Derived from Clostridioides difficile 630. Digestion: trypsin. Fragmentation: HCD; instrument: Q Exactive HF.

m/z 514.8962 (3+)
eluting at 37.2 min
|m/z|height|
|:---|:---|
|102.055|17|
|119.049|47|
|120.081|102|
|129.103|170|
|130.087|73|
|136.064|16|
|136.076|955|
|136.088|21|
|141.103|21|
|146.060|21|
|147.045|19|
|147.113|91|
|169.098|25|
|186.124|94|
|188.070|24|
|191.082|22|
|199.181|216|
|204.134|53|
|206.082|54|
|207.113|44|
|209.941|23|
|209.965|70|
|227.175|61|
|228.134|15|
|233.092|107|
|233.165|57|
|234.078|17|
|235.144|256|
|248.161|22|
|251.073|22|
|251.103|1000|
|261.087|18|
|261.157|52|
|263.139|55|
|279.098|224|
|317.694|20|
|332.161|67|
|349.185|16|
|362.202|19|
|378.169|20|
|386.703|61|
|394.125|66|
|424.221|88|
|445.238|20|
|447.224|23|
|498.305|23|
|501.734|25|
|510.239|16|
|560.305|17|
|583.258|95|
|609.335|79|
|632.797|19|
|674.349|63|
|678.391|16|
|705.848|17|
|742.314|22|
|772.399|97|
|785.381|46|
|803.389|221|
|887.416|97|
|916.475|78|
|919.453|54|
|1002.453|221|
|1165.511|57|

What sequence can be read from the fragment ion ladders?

Charge 3+ and m/z 514.8962 put the neutral mass of the precursor at 1541.667 Da.

y series, reading in from the C-terminus, initial value water plus a proton (19.018):
y1 147.113: +128.095 = K
y2 261.157: +114.044 = N
y3 424.221: +163.064 = Y
y4 609.335: +185.114 = K(+57.02)
y5 772.399: +163.064 = Y
y6 887.416: +115.017 = D
y7 1002.453: +115.037 = D
y8 1165.511: +163.058 = Y
From the last y ion to the whole peptide (MH+): 377.16 = a stretch that the mass alone does not identify

b ladder as read from the N-terminus, with a proton (1.007) as the base:
b2 279.098: +278.091 = possibly D + Y, or F + M, or M + M(+15.99)
b3 378.169: +99.071 = V

The steps fix [gap 278.091]VYDDYK(cam)YNK, where a mass stands for residues that they leave open.

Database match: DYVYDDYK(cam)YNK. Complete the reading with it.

278.091 Da is DY, whose residues add up to 278.090.
Calculated mass 1541.667 Da; observed 1541.667 Da.

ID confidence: highly likely, 90%
Labelled peaks:
y1-H2O: 129.103
y1-NH3: 130.087
immonium Y: 136.076
y1: 147.113
int(YV-CO): 235.144
a2: 251.103
b2-H2O: 261.087
y2: 261.157
int(YV): 263.139
b2: 279.098
int(YK(cam)): 349.185
b3: 378.169
y5^2+: 386.703
int(YDD): 394.125
y3: 424.221
y7^2+: 501.734
y8^2+: 583.258
y4: 609.335
y9^2+: 632.797
y5: 772.399
y6: 887.416
y7: 1002.453
y8: 1165.511